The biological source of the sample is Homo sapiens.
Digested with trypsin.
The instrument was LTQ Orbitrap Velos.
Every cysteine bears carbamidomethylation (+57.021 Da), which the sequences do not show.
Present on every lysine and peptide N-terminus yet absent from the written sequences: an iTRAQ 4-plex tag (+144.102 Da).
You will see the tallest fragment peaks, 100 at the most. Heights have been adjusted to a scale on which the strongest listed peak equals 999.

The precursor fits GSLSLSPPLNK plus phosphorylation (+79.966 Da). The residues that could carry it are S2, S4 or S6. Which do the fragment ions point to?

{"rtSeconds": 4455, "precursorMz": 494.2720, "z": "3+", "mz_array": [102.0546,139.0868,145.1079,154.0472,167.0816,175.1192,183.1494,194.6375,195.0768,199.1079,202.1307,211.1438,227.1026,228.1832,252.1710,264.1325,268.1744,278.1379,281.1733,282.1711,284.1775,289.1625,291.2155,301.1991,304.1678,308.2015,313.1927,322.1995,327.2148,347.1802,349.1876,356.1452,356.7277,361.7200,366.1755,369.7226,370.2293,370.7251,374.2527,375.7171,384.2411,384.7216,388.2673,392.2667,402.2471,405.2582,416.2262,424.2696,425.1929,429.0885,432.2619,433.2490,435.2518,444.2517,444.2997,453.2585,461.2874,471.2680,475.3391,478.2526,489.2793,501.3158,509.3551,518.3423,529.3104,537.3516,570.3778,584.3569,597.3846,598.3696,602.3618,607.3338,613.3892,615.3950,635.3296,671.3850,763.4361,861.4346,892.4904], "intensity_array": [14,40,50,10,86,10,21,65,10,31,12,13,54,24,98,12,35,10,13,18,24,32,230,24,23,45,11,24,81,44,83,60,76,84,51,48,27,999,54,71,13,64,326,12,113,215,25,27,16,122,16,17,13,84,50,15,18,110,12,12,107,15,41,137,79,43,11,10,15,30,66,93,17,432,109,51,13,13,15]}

Evidence: b(4) at 489.2793 and b(5) at 602.3618. Fits S6. Does not fit S4. The signal assigned to b(3) at 402.2471, b(4) at 489.2793 and b(5) at 602.3618 is compatible with S6 and not with S2. The modification resides on S6; written in full, GSLSLS[+79.9663]PPLNK.

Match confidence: secure, 99%
Peak annotations: 291.2155 = y(1); 405.2582 = y(2); 518.3423 = y(3); 615.3950 = y(4); 308.2015 = y(4)^2+; 356.7277 = y(5)^2+; 202.1307 = b(1); 289.1625 = b(2); 402.2471 = b(3); 489.2793 = b(4); 602.3618 = b(5); 501.3158 = y(3)-NH3; 597.3846 = y(4)-H2O; 598.3696 = y(4)-NH3; 861.4346 = y(6)-H2O; 384.2411 = b(3)-H2O; 471.2680 = b(4)-H2O; 584.3569 = b(5)-H2O; 671.3850 = b(6)-H3PO4; 374.2527 = a(3); 461.2874 = a(4); 145.1079 = cleaved tag